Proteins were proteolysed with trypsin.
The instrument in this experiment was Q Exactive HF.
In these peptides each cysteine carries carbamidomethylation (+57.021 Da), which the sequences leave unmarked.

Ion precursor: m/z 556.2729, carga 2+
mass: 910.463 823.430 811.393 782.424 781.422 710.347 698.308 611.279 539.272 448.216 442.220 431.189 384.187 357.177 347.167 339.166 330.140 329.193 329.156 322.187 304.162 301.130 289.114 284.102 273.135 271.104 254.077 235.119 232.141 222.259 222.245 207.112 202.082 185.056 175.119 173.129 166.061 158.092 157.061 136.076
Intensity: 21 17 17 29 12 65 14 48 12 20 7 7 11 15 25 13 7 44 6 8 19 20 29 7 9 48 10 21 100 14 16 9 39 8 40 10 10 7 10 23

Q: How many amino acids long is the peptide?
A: A total of 10 residues.

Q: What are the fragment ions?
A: 175.119 -> y1+ +R, 232.141 -> y2+ +G, 347.167 -> y3+ +N(+0.98), 448.216 -> y4+ +T, 611.279 -> y5+ +Y, 710.347 -> y6+ +V, 823.430 -> y7+ +I, 910.463 -> y8+ +S, 202.082 -> b2+ +SN, 289.114 -> b3+ +S, 158.092 -> y1-NH3+, 329.156 -> y3-H2O+, 330.140 -> y3-NH3+, 431.189 -> y4-NH3+, 185.056 -> b2-NH3+, 271.104 -> b3-H2O+, 384.187 -> b4-H2O+, 136.076 -> immonium Y

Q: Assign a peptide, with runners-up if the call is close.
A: SNSIVYTN(+0.98)GR 99%

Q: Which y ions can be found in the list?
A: y1, y2, y3, y4, y5, y6, y7 and y8.

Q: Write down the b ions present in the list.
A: b2 and b3.